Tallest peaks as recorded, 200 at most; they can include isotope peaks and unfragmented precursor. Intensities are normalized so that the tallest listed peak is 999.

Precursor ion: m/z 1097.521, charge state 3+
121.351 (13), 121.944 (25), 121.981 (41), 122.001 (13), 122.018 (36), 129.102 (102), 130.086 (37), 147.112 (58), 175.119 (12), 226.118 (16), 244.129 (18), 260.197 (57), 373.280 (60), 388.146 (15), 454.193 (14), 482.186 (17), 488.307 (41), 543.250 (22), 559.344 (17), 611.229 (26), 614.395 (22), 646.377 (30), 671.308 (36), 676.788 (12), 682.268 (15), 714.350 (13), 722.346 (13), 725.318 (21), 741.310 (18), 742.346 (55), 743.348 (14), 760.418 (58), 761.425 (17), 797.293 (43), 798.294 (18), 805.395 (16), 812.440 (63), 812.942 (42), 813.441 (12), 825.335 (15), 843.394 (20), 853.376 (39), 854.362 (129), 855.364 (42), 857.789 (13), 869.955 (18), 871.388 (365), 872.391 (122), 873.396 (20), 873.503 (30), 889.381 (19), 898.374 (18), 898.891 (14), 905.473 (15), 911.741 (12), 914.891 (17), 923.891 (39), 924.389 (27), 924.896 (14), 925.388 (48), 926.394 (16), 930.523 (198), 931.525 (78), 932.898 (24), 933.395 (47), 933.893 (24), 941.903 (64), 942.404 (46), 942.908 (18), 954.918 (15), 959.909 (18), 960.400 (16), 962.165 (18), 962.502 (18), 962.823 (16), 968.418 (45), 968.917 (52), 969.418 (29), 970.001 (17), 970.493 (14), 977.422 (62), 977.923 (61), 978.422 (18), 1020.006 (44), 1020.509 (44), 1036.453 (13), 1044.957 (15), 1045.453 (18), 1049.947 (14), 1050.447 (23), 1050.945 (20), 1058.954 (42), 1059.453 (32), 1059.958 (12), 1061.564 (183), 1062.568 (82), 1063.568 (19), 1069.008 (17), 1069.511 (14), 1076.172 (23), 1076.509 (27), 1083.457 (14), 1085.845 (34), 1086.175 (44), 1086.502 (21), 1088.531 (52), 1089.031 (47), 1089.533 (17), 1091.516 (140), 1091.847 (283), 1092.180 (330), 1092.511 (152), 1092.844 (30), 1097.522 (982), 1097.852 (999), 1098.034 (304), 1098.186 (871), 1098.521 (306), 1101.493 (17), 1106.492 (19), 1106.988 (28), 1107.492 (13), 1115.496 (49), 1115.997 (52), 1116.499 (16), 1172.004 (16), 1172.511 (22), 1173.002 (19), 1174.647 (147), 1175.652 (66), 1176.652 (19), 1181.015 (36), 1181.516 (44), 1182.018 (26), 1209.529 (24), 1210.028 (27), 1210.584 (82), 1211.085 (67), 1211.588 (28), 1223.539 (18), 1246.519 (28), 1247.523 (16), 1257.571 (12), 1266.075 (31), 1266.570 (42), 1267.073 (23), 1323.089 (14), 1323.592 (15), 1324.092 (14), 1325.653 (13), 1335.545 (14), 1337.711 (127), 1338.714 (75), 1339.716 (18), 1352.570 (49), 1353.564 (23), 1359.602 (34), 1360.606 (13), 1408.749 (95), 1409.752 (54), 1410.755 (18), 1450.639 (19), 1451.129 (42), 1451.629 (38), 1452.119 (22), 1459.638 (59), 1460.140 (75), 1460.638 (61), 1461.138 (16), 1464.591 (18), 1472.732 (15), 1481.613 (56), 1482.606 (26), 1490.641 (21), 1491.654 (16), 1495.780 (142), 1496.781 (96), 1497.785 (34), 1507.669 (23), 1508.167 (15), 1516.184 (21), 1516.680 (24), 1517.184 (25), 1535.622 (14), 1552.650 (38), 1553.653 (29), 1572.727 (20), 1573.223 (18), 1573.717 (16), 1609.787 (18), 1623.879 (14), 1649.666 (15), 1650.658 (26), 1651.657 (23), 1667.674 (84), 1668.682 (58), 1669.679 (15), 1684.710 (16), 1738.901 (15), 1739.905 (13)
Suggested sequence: QREEQAEPD(-18.01)GTEEADKSAYLMGLNSADLLK (confidence 45%); alternatively QREEQAEPDGT(-18.01)EEADKSAYLMGLNSADLLK (confidence 30%); alternatively QREEQAEPDGTE(-18.01)EADKSAYLMGLNSADLLK (confidence 10%)
Organism: Homo sapiens
Neutral mass: 3289.541 Da
Explained peaks (top candidate):
- 147.112: y1
- 260.197: y2
- 373.280: y3
- 488.307: y4
- 559.344: y5
- 646.377: y6
- 760.418: y7
- 873.503: y8
- 930.523: y9
- 1061.564: y10
- 1174.647: y11
- 1337.711: y12
- 1408.749: y13
- 1495.780: y14
- 1623.879: y15
- 812.440: y15²⁺
- 1738.901: y16
- 869.955: y16²⁺
- 905.473: y17²⁺
- 970.001: y18²⁺
- 1210.584: y23²⁺
- 543.250: b4
- 671.308: b5
- 742.346: b6
- 871.388: b7
- 1352.570: b12
- 676.788: b12²⁺
- 1481.613: b13
- 741.310: b13²⁺
- 1552.650: b14
- 1667.674: b15
- 941.903: b17²⁺
- 977.422: b18²⁺
- 1058.954: b19²⁺
- 1115.496: b20²⁺
- 1181.015: b21²⁺
- 1209.529: b22²⁺
- 1266.075: b23²⁺
- 1323.089: b24²⁺
- 1459.638: b27²⁺
- 1516.184: b28²⁺
- 1572.727: b29²⁺
- 129.102: y1-H2O
- 130.086: y1-NH3
- 725.318: b6-NH3
- 853.376: b7-H2O
- 854.362: b7-NH3
- 1335.545: b12-NH3
- 1464.591: b13-NH3
- 1535.622: b14-NH3
- 1649.666: b15-H2O
- 1650.658: b15-NH3
- 825.335: b15-H2O²⁺
- 889.381: b16-H2O²⁺
- 932.898: b17-H2O²⁺
- 933.395: b17-NH3²⁺
- 968.418: b18-H2O²⁺
- 1049.947: b19-H2O²⁺
- 1050.447: b19-NH3²⁺
- 1106.492: b20-H2O²⁺
- 1106.988: b20-NH3²⁺
- 1172.004: b21-H2O²⁺
- 1450.639: b27-H2O²⁺
- 1451.129: b27-NH3²⁺
- 1507.669: b28-NH3²⁺
- 714.350: a6
- 843.394: a7
- 1091.516: precursor-H2O³⁺
- 1097.522: precursor³⁺
- 244.129: int(DK)
- 388.146: int(NSAD)
- 482.186: int(PD(-18.01)GTE)
- 611.229: int(PD(-18.01)GTEE)
- 743.348: b6 isotope
- 761.425: y7 isotope
- 812.942: y15²⁺ isotope
- 813.441: y15²⁺ 2nd isotope
- 855.364: b7-NH3 isotope
- 872.391: b7 isotope
- 873.396: b7 2nd isotope
- 931.525: y9 isotope
- 933.893: b17-NH3²⁺ isotope
- 942.404: b17²⁺ isotope
- 942.908: b17²⁺ 2nd isotope
- 968.917: b18-H2O²⁺ isotope
- 969.418: b18-H2O²⁺ 2nd isotope
- 977.923: b18²⁺ isotope
- 978.422: b18²⁺ 2nd isotope
- 1050.945: b19-NH3²⁺ isotope
- 1059.453: b19²⁺ isotope
- 1059.958: b19²⁺ 2nd isotope
- 1062.568: y10 isotope
- 1063.568: y10 2nd isotope
- 1091.847: precursor-H2O³⁺ isotope
- 1092.180: precursor-H2O³⁺ 2nd isotope
- 1092.511: precursor-H2O³⁺ 3rd isotope
- 1097.852: precursor³⁺ isotope
- 1098.186: precursor³⁺ 2nd isotope
- 1098.521: precursor³⁺ 3rd isotope
- 1107.492: b20-NH3²⁺ isotope
- 1115.997: b20²⁺ isotope
- 1116.499: b20²⁺ 2nd isotope
- 1172.511: b21-H2O²⁺ isotope
- 1175.652: y11 isotope
- 1176.652: y11 2nd isotope
- 1181.516: b21²⁺ isotope
- 1182.018: b21²⁺ 2nd isotope
- 1210.028: b22²⁺ isotope
- 1211.085: y23²⁺ isotope
- 1211.588: y23²⁺ 2nd isotope
- 1266.570: b23²⁺ isotope
- 1267.073: b23²⁺ 2nd isotope
- 1323.592: b24²⁺ isotope
- 1324.092: b24²⁺ 2nd isotope
- 1338.714: y12 isotope
- 1339.716: y12 2nd isotope
- 1353.564: b12 isotope
- 1409.752: y13 isotope
- 1410.755: y13 2nd isotope
- 1451.629: b27-NH3²⁺ isotope
- 1452.119: b27-NH3²⁺ 2nd isotope
- 1460.140: b27²⁺ isotope
- 1460.638: b27²⁺ 2nd isotope
- 1461.138: b27²⁺ 3rd isotope
- 1482.606: b13 isotope
- 1496.781: y14 isotope
- 1497.785: y14 2nd isotope
- 1508.167: b28-NH3²⁺ isotope
- 1516.680: b28²⁺ isotope
- 1517.184: b28²⁺ 2nd isotope
- 1553.653: b14 isotope
- 1573.223: b29²⁺ isotope
- 1573.717: b29²⁺ 2nd isotope
- 1651.657: b15-NH3 isotope
- 1668.682: b15 isotope
- 1669.679: b15 2nd isotope
- 1739.905: y16 isotope

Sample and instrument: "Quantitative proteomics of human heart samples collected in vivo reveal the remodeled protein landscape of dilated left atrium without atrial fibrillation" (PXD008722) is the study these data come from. The sample originates from Homo sapiens. Experimental condition: material: right atrium biopsy; clinical group: mitral valve regurgitation; fraction: 8. The proteins were cleaved with trypsin. Fragmentation: HCD; instrument: Q Exactive.